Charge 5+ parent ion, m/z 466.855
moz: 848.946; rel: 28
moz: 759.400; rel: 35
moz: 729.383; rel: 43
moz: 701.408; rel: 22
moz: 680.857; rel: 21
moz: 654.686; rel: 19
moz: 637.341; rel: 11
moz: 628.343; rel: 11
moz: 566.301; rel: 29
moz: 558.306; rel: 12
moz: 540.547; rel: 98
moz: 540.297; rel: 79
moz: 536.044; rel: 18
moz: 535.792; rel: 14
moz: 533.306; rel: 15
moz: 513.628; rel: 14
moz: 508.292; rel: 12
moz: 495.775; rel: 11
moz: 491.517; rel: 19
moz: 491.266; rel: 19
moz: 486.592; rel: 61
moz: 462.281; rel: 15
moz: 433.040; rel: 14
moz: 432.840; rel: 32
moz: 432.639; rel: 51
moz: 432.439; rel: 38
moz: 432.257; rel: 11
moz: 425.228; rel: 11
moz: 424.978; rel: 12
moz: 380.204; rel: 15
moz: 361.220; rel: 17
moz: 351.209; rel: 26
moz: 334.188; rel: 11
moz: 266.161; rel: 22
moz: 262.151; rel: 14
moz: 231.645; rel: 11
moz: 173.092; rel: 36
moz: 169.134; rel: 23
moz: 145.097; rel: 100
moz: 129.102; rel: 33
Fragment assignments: y2 at 262.151; y3 at 361.220; y4 at 432.257; y5 at 533.306; y7 at 759.400; y7^2 at 380.204; y11^2 at 637.341; y11^3 at 425.228; y12^2 at 680.857; y13^2 at 729.383; y13^3 at 486.592; y16^2 at 848.946; y16^3 at 566.301; y18^3 at 654.686; y20^5 at 432.439; b2 at 173.092; a2 at 145.097; HK internal at 266.161; PVH internal at 334.188; PVHK internal at 462.281; y20^5 M+1 at 432.639; y20^5 M+2 at 432.840; y20^5 M+3 at 433.040
Likeliest peptide: TAPVHKPAAPSEEKKPETAVSR - very high, 99%
Modifications: none | Formula: C101H168N30O33 | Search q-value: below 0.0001 | Protein match: Capping protein-inhibiting regulator of actin dynamics (Cracd, Q5PR69) | Residues: 1199-1220 | Taxon: Mus musculus | Order not shown by the fragments: T1-A2, P3-V4, H5-K6, P7-A9, E12-K15, P16-E17, S21-R22

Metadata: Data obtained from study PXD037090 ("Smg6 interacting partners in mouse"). The sample was taken from Mus musculus. Sample conditions: material: chromatoid body from testis; genotype: control (Smg6 floxed, Ngn3-Cre negative); extract: DDX4 immunoprecipitation (chromatoid body isolation). Digestion: trypsin. Instrument: LTQ Orbitrap Elite (fragmentation by HCD).